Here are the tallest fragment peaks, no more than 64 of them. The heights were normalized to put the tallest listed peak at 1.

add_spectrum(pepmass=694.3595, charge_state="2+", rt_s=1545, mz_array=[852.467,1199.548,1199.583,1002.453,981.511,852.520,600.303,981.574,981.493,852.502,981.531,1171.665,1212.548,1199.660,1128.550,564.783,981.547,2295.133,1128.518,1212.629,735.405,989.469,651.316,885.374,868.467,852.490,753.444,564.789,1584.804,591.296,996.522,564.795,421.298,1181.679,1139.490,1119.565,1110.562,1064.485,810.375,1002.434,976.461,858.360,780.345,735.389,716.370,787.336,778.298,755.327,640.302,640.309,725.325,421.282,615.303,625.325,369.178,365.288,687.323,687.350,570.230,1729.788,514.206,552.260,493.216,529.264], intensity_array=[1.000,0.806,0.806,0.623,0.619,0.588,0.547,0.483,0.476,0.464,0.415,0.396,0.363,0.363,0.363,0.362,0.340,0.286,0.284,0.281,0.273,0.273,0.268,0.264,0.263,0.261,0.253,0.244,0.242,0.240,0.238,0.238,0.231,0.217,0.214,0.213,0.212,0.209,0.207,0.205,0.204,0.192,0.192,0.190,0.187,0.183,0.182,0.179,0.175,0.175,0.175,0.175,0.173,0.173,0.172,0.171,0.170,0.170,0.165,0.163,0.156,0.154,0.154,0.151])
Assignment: IPIPSTGSVEM[Oxidation]AVA
Confidence: fairly high
Modifications: oxidation on M11
Chemical formula: C60H102N14O21S
Error: -1.5 ppm
Explained intensity: 14%
Backbone bonds with an ion: 6 of 13
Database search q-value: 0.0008
Taxon: Homo sapiens
Precursor neutral mass: 1386.704 Da
Peak identities: 421.282 = b4, 735.405 = b8-H2O, 852.490 = b9, 981.531 = b10, 1064.485 = y11, 1110.562 = b11-H2O, 1128.550 = b11, 1199.583 = b12

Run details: Sample source (organism): Homo sapiens. Experimental condition: run type: fraction series; strain: IHW09052; material: HLA-homozygous B lymphoblastoid cells; medium: RPMI with 15% fetal bovine serum and sodium pyruvate; extract: HLA-DQ-bound peptides (SPVL3 antibody affinity eluate); fraction: RP-HPLC fraction 22. Take into account that no protease digestion was applied to these peptides. MS used: TripleTOF 5600.